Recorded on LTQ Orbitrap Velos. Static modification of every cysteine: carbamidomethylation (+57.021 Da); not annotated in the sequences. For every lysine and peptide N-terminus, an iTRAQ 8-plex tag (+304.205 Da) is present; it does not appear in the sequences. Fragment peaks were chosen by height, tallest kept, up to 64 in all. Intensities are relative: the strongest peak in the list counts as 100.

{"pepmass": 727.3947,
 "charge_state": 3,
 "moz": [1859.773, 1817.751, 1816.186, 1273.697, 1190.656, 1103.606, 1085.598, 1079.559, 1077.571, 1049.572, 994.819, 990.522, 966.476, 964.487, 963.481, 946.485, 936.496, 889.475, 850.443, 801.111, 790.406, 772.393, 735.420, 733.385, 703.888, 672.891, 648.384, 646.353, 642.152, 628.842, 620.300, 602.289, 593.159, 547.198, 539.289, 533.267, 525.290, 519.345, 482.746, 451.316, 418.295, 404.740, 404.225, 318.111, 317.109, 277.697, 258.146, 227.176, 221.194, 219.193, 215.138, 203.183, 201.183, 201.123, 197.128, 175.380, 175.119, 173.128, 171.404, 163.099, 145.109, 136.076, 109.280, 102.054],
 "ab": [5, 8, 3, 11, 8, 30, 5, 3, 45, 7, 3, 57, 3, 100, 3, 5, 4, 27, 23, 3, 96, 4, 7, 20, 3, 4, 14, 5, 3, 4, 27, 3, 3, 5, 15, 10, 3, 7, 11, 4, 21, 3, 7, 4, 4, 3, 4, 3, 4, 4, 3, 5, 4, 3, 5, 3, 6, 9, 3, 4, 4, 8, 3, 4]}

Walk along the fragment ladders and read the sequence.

A precursor at m/z 727.3947 with charge 3+ means a neutral mass of 2179.162 Da.

y series (read from the C-terminus; start 19.018, water plus a proton):
y1 175.119: +156.101 = R
y3 404.225: +229.106 = maybe Q + T; order not shown
y4 533.267: +129.042 = E
y5 620.300: +87.033 = S
y6 733.385: +113.085 = L/I
y7 790.406: +57.021 = G
y8 889.475: +99.069 = V
y9 990.522: +101.047 = T
y10 1103.606: +113.084 = L/I
From the final y ion to the full peptide (MH+): 1076.56 = a gap (residues unknown)

The b-ion series, read from the N-terminus, with a start of 1.007 (one proton):
b1 418.295: +417.288 = L/I with the terminal +304.21
b2 519.345: +101.050 = T
b3 648.384: +129.039 = E
b4 735.420: +87.036 = S
b5 850.443: +115.023 = D
b6 964.487: +114.044 = N
b7 1077.571: +113.084 = L/I
b8 1190.656: +113.085 = L/I

So far the sequence reads LTESDNLLTVGLSE[gap 229.106]R, with masses in place of the unread parts. I and L are not distinguished.

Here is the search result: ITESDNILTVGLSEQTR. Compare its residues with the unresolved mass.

QT weighs 229.106, for the gap of 229.106.
Calculated mass 2179.164 Da; observed 2179.162 Da.

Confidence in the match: secure
Interpreted peaks: Imm-E at 102.054, int(TV-CO) at 173.128, y1 at 175.119, int(LT-H2O) at 197.128, int(TV) at 201.123, int(LT) at 215.138, int(IL) at 227.176, int(TVG) at 258.146, int(SDN) at 317.109, y3 at 404.225, b1 at 418.295, b2 at 519.345, y4 at 533.267, y5-H2O at 602.289, y5 at 620.300, b3 at 648.384, y6 at 733.385, b4 at 735.420, y7-H2O at 772.393, y7 at 790.406, b5 at 850.443, y8 at 889.475, a6 at 936.496, b6-H2O at 946.485, b6 at 964.487, y9 at 990.522, a7 at 1049.572, b7 at 1077.571, y10-H2O at 1085.598, y10 at 1103.606, b8 at 1190.656, b9-H2O at 1273.697